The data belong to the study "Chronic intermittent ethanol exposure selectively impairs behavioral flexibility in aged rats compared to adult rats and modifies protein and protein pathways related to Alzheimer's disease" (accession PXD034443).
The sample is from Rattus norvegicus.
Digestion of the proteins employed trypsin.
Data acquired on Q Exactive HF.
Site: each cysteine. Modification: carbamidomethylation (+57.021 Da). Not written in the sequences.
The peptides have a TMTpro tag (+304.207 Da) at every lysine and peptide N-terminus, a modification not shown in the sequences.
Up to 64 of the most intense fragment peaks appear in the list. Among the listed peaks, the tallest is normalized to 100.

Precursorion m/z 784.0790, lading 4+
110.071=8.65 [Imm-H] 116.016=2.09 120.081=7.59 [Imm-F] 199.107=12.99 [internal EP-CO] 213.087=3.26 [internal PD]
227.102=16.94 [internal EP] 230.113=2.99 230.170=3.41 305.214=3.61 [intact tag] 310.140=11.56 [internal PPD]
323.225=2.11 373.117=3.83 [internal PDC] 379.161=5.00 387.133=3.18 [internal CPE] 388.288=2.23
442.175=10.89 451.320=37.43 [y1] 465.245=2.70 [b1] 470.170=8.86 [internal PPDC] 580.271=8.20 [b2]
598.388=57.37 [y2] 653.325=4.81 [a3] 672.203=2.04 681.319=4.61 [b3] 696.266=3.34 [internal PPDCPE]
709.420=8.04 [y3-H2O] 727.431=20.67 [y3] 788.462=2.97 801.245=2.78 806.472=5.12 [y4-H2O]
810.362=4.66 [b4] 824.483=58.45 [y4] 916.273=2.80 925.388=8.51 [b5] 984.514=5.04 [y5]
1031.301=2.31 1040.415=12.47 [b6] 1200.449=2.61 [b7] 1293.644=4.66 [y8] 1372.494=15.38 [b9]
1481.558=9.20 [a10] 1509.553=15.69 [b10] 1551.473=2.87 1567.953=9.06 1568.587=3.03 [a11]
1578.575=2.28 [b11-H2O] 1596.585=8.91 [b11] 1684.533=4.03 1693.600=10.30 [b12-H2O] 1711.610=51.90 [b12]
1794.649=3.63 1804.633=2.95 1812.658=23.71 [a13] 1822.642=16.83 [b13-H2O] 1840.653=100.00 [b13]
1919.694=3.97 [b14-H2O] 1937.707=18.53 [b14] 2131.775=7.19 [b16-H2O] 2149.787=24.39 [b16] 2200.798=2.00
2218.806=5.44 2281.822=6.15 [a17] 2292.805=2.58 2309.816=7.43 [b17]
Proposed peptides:
- CDTEDDCGDHSDEPPDCPEFK (confident)
PTMs: only the fixed ones; Chemical formula: C115[13C]14H191N29[15N]4O51S3; Cleavages seen: 18 of 20; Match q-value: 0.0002; From protein: Prolow-density lipoprotein receptor-related protein 1 (Lrp1, G3V928); Precursor neutral mass: 3132.287 Da; Order not fixed by the main ion series: G8-D9, P15-D16